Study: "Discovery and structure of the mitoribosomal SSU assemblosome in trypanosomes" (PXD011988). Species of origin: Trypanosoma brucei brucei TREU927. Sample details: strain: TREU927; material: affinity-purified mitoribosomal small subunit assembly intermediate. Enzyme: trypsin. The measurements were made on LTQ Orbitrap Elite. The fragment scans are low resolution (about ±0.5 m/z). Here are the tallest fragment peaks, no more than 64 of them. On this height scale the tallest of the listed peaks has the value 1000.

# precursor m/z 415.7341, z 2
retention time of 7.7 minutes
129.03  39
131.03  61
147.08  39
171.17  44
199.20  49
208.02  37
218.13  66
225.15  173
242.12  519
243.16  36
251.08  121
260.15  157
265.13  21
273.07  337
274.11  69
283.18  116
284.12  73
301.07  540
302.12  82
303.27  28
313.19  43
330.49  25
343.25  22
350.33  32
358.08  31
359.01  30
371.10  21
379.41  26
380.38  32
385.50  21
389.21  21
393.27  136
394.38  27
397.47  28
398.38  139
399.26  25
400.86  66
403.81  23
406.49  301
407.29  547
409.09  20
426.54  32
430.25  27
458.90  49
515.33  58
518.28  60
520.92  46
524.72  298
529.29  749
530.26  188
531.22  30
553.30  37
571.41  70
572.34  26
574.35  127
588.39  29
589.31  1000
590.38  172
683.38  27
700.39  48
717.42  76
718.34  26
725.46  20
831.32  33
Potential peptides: {"LQAEELK": "90%"}
Modifications: none
Molecular formula: C36H63N9O13
Explained intensity: 37%
Cleavages seen: 6 of 6
Observed mass: 829.454 Da
Order not shown by the fragments: none
Assigned peaks:
147.08 y1
260.15 y2
389.21 y3
518.28 y4
589.31 y5
717.42 y6
242.12 b2
313.19 b3
700.39 y6-NH3
225.15 b2-NH3
553.30 b5-H2O
251.08 y4-H2O 2+ or y4-NH3 2+
406.49 parent-H2O 2+
590.38 y5 M+1
718.34 y6 M+1